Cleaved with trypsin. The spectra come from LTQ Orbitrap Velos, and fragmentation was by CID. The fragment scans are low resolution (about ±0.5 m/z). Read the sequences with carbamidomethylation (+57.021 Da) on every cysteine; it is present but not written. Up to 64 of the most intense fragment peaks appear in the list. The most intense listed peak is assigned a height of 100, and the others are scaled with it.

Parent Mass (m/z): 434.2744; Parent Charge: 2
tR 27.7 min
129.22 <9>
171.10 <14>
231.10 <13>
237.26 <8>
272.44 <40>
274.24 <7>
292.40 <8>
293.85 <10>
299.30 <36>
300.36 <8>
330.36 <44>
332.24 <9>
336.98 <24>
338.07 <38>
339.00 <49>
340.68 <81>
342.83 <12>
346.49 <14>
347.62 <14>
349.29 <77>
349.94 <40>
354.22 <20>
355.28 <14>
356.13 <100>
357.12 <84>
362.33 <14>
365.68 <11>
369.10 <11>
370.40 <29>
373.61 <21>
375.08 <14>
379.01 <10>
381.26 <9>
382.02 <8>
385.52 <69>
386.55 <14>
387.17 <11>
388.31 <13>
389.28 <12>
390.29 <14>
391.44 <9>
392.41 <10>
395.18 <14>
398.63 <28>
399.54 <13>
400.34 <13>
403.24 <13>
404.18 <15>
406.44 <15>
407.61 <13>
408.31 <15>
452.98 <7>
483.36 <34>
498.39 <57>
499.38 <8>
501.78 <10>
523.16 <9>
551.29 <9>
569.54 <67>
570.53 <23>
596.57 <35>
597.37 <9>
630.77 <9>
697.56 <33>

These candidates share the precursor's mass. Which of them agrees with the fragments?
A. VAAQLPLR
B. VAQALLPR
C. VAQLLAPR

VAQALLPR, option B. b and y ions with a match: 7 for A, 11 for B and 8 for C.

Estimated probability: 98%
Annotated peaks:
349.29,y6^2
385.52,y3
569.54,y5
498.39,y4
272.44,y2
299.30,b3
596.57,b6
483.36,b5
697.56,y6
370.40,b4
570.53,y5 isotope
386.55,y3 isotope
499.38,y4 isotope